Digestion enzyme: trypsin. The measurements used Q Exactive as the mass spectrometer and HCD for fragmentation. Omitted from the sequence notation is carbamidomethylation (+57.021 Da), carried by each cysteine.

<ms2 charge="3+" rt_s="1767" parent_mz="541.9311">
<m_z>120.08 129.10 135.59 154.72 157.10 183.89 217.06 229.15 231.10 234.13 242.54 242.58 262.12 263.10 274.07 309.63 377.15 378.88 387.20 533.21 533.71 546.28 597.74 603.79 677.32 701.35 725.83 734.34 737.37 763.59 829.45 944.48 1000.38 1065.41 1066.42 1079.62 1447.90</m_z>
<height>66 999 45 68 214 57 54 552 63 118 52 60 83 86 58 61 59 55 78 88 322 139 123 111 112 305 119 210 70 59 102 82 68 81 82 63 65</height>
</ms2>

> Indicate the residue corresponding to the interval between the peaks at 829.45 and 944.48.
The distance between the peaks is 115.03, which fits the residue mass of aspartate (D), 115.03.

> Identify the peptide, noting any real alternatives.
GVNFDFDKSNLRPD (99%)

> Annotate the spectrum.
120.08 imm F, 129.10 a2, 157.10 b2, 231.10 y2, 234.13 internal-NF-CO, 262.12 internal-NF, 263.10 internal-FD, 387.20 y3, 546.28 y9(2+), 603.79 y10(2+), 677.32 y11(2+), 701.35 y6, 725.83 y12-NH3(2+), 734.34 y12(2+), 737.37 b13-NH3(2+), 829.45 y7, 944.48 y8

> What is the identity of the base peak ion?
The peak at m/z 129.10 belongs to a2, i.e. the first 2 residues (GV), charge 1+, minus CO.

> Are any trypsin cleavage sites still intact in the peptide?
Yes, 1; the enzyme did not cut after K8.